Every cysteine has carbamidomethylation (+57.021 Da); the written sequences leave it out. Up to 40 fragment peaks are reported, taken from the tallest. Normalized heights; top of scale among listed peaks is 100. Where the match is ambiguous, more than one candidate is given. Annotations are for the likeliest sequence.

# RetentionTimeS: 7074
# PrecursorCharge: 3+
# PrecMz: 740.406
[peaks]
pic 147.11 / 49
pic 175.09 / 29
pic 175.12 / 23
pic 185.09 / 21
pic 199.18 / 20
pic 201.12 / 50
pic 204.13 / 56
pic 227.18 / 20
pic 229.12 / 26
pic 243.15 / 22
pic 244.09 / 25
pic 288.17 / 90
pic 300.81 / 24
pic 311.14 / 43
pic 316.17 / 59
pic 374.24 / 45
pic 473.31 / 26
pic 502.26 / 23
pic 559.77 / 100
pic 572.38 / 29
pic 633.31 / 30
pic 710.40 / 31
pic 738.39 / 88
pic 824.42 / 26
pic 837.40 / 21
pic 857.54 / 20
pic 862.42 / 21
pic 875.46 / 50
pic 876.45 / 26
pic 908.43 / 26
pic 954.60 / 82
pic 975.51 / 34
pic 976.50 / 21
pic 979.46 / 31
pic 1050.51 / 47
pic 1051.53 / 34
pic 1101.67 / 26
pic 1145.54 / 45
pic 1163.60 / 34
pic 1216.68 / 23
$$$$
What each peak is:
- 559.77: b9++
- 738.39: b6
- 954.60: y10
- 204.13: y2
- 875.46: b7
- 147.11: y1
- 374.24: y4
- 311.14: int. FY
- 710.40: a6
- 633.31: b10++
- 572.38: y6
- 1101.67: y11
- 473.31: y5
- 824.42: b14++
- 244.09: int. QD
- 502.26: b8++
- 1216.68: y12
- 185.09: int. PS
- 857.54: y9
Candidate peptides:
#1 RTFYGLHQDFPSVVVVGLGK, 0.99
Modified residues: none
Theoretical neutral mass: 2218.1899 Da
Matched intensity: 53%
Protein match: Cytosol aminopeptidase (Lap3, Q68FS4)
Location: 84-103
Specificity: one end was not made by the enzyme
Order taken from the database: R1-L6, S12-V14, G17-L18

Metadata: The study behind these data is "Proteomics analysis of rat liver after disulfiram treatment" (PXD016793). Origin (species): Rattus norvegicus. Experimental condition: strain: Sprague-Dawley; material: liver; treatment: disulfiram; dose: 100 mg/kg body weight; medium: standard diet; time: 12 weeks. Proteolysis: trypsin. Fragmentation: HCD; instrument: Q Exactive.